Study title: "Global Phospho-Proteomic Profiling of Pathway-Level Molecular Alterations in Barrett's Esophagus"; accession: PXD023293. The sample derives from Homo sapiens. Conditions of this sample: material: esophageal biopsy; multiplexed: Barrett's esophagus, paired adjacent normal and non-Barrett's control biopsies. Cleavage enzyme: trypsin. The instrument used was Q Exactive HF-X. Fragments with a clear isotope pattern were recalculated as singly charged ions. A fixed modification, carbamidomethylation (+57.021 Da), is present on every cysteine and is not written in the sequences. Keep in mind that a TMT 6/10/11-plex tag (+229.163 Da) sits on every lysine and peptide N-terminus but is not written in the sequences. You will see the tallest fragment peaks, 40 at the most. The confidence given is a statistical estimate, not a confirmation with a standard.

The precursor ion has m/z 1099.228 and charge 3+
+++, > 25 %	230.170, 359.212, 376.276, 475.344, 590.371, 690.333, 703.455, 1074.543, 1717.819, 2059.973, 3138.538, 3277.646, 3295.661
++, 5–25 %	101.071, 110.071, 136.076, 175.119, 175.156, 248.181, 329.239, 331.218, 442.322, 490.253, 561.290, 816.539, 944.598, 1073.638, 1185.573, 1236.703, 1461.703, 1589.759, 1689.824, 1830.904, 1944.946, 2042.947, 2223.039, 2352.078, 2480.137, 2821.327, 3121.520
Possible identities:
- EMAEIRDQMQQQLNDYEQLLDVK (99%)
Mods: only the fixed ones
Theoretical neutral mass: 3294.6630 Da
Share of listed intensity explained: 86%
Cleavages seen: 18 of 22
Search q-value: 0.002
Protein: Lamin-B1 (LMNB1, P20700)
Protein positions: 345-367
Protein's organism: Homo sapiens
Stretches of unproven order: I5-D7, Q8-Q10
Peak assignments: 376.28: y1 | 475.34: y2 | 590.37: y3 | 703.46: y4 | 816.54: y5 | 944.60: y6 | 1073.64: y7 | 1236.70: y8 | 359.21: b1 | 490.25: b2 | 561.29: b3 | 690.33: b4 | 1074.54: b7 | 1461.70: b10 | 1589.76: b11 | 1717.82: b12 | 1830.90: b13 | 1944.95: b14 | 2059.97: b15 | 2223.04: b16 | 2352.08: b17 | 2480.14: b18 | 2821.33: b21 | 1185.57: b8-17 | 2042.95: b15-17 | 331.22: a1 | 1689.82: a12 | 3295.66: prec | 101.07: Imm-Q | 136.08: Imm-Y | 230.17: tag ion